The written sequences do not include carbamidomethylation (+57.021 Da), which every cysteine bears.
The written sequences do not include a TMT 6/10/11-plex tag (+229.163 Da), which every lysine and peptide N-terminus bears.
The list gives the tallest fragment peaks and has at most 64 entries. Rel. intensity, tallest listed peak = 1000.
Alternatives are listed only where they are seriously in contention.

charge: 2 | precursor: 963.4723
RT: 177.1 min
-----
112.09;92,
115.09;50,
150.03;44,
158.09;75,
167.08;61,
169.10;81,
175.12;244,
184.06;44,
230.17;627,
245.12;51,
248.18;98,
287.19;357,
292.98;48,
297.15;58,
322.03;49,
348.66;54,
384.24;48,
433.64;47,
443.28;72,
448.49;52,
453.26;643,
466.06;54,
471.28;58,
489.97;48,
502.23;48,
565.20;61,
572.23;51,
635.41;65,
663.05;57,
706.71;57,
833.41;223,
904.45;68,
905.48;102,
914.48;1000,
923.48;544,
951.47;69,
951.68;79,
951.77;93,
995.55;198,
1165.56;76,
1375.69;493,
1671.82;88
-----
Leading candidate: GPS[+79.9663]PLGGFAPSSTAAGSR 90%
Mods: phosphorylation on S3 | Chemical formula: C77[13C]4H130N22[15N]O29P | Calculated mass: 1924.9247 Da | Error: +2.8 ppm | Backbone bonds with an ion: 7 of 17 | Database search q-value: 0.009 | Source protein: Ion transport domain-containing protein (CHLRE_10g444850v5, A0A2K3DAR0) | Position in protein: 2055-2072 | Taxon: Chlamydomonas reinhardtii | Measured neutral mass: 1924.930 Da | Order taken from the database: P4-L5, G6-F8, P10-S17
Fragment annotation:
- immonium R-NH3, 112.09
- y1-NH3, 158.09
- int AP, 169.10
- y1, 175.12
- whole tag, 230.17
- y2-NH3, 245.12
- b1, 287.19
- b2, 384.24
- b3-H3PO4, 453.26
- y9, 833.41
- y10, 904.45
- precursor-H3PO4++, 914.48
- b9-H3PO4, 995.55
- y13, 1165.56
- y15, 1375.69

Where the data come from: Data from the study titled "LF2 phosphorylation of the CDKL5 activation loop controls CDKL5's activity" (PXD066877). Biological source: Chlamydomonas reinhardtii. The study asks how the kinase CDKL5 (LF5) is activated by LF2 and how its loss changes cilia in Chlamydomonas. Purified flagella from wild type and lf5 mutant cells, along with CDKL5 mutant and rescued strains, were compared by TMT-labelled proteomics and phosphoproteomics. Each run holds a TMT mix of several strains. Conditions of this sample: method: TMT 6-plex, Q Exactive Plus. Cleavage enzyme: trypsin. Precursor fragmentation: HCD.